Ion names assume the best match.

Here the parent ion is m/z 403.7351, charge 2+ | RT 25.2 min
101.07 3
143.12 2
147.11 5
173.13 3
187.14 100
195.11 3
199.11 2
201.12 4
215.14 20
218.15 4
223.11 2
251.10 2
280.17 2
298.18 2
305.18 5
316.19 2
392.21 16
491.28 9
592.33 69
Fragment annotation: y1 (147.11) | y2 (218.15) | y3 (305.18) | y4 (392.21) | y5 (491.28) | y6 (592.33) | b2 (215.14) | b3 (316.19) | y2-17 (201.12) | b3-18 (298.18) | a2 (187.14)
Top candidate: TLTVSSAK [50%] or TITVSSAK [50%]
Neutral mass: 805.456 Da

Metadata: The proteins were cleaved with trypsin. These spectra were measured on LTQ Orbitrap Elite.